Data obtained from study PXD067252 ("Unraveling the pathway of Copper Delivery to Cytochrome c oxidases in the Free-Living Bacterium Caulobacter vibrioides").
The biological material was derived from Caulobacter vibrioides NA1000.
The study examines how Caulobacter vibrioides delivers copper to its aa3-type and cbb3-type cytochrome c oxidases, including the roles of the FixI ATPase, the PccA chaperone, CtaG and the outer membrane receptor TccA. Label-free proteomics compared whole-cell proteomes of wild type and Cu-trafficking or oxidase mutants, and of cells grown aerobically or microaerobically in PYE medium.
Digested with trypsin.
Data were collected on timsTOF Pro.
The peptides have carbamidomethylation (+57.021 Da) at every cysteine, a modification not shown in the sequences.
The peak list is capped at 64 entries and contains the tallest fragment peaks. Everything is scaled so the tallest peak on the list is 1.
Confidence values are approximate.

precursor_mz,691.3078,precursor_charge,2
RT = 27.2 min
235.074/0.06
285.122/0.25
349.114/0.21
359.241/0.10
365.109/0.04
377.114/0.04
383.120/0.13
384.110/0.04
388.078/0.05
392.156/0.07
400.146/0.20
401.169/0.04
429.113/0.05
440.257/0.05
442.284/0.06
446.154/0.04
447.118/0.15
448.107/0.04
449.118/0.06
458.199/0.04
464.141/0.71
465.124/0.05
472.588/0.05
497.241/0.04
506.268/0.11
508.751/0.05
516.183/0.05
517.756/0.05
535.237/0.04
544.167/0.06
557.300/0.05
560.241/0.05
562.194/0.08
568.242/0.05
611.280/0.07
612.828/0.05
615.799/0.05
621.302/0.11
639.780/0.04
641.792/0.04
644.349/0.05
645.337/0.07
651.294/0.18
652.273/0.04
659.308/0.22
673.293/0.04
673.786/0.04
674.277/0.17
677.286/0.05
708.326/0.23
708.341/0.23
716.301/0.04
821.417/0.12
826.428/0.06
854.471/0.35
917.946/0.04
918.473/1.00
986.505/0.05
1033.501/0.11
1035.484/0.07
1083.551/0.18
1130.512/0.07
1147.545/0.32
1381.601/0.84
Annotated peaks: {"y3 +IAR": 359.241, "y4 +M(+15.99)": 506.268, "y5 +D": 621.302, "y6 +S": 708.341, "y7 +L": 821.417, "y8 +P": 918.473, "y9 +D": 1033.501, "y10 +N": 1147.545, "b2 +SM(+15.99)": 235.074, "b3 +N": 349.114, "b4 +D": 464.141, "b6 +PL": 674.277, "y5-64": 557.300, "y8-64": 854.471, "y10-17": 1130.512, "b4-64": 400.146, "b4-17": 447.118, "b5-17": 544.167, "p-64(2+)": 659.308, "p": 1381.601, "int(M(+15.99)ND)": 377.114, "int(PLSDM(+15.99))": 560.241}
Sequence: SM(+15.99)NDPLSDM(+15.99)IAR (secure)
Bond coverage: 8 of 11
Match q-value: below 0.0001
Protein's organism: Caulobacter vibrioides
Precursor neutral mass: 1380.601 Da